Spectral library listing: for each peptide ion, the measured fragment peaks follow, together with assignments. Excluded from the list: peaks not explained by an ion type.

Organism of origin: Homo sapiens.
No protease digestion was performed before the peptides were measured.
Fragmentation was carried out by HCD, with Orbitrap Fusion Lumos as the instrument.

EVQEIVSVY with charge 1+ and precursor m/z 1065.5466
m=201.123 i=80 a2;
m=229.118 i=113 b2;
m=342.201 i=81 int(EIV);
m=353.182 i=108 int(QEI-H2O);
m=357.177 i=569 b3;
m=371.192 i=382 int(QEI);
m=458.225 i=73 a4;
m=468.209 i=597 b4-H2O;
m=470.261 i=134 int(VQEI);
m=486.220 i=1000 b4;
m=571.310 i=161 a5;
m=581.293 i=150 b5-H2O;
m=599.304 i=395 b5;
m=698.371 i=68 b6;
m=767.394 i=91 b7-H2O
Confidence: 99%

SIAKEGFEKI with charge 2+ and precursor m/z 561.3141
m=120.081 i=63 F immonium;
m=132.102 i=60 y1;
m=173.129 i=1000 a2;
m=200.139 i=143 int(AK);
m=201.123 i=333 b2;
m=260.197 i=162 y2;
m=272.160 i=58 b3;
m=425.737 i=50 y7^2;
m=461.255 i=210 y8^2;
m=463.182 i=48 int(EGFE);
m=511.291 i=35 b5-H2O;
m=517.798 i=35 y9^2;
m=529.298 i=61 b5;
m=552.306 i=54 p-H2O^2;
m=552.806 i=91 p-NH3^2;
m=593.329 i=79 y5;
m=704.361 i=50 y6-H2O;
m=722.373 i=191 y6;
m=733.386 i=52 b7;
m=850.469 i=174 y7;
m=921.505 i=753 y8;
m=990.525 i=50 b9
Confidence: 99%

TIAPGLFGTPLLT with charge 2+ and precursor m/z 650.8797
m=120.065 i=174 y1;
m=120.081 i=185 F immonium;
m=187.144 i=716 a2;
m=215.139 i=1000 b2;
m=233.149 i=333 y2;
m=268.165 i=491 b3-H2O;
m=286.176 i=237 b3;
m=324.227 i=218 int(PLL);
m=415.232 i=176 int(PGLF);
m=443.286 i=404 y4;
m=525.342 i=184 a6;
m=553.332 i=230 b6;
m=573.303 i=329 int(PGLFGT);
m=840.460 i=432 b9-H2O;
m=858.474 i=156 b9;
m=997.574 i=143 y10-H2O;
m=1050.591 i=171 b11-H2O;
m=1068.610 i=243 b11
Confidence: 99%

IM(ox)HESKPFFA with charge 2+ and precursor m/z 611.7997
m=110.071 i=333 H immonium;
m=120.081 i=361 F immonium;
m=197.128 i=161 b2-CH4SO;
m=237.123 i=300 y2;
m=261.126 i=190 b2;
m=334.187 i=176 b3-CH4SO;
m=392.197 i=134 int(PFF);
m=481.244 i=317 y4;
m=481.740 i=1000 y8^2;
m=493.743 i=150 b8^2;
m=523.260 i=280 y9-CH4SO^2;
m=555.258 i=322 y9^2;
m=567.276 i=206 b9^2;
m=579.801 i=803 p-CH4SO^2;
m=696.369 i=262 y6;
m=825.414 i=411 y7;
m=962.471 i=905 y8
Confidence: 99%

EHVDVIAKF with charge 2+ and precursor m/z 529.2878
m=110.071 i=158 H immonium;
m=120.081 i=496 F immonium;
m=166.086 i=319 y1;
m=200.139 i=818 int(AK);
m=239.114 i=128 a2;
m=249.098 i=795 b2-H2O;
m=267.109 i=1000 b2;
m=294.181 i=631 y2;
m=314.171 i=174 int(VDV);
m=348.167 i=243 b3-H2O;
m=365.219 i=338 y3;
m=366.178 i=357 b3;
m=399.224 i=141 int(DVIA);
m=446.748 i=177 b8^2;
m=463.194 i=478 b4-H2O;
m=464.767 i=321 y8^2;
m=478.302 i=157 y4;
m=481.204 i=340 b4;
m=520.282 i=376 p-H2O^2;
m=552.278 i=174 a5;
m=562.262 i=728 b5-H2O;
m=577.373 i=156 y5;
m=580.273 i=747 b5;
m=675.343 i=333 b6-H2O;
m=692.398 i=363 y6;
m=693.354 i=577 b6;
m=746.383 i=161 b7-H2O;
m=764.393 i=560 b7;
m=791.467 i=585 y7
Confidence: 99%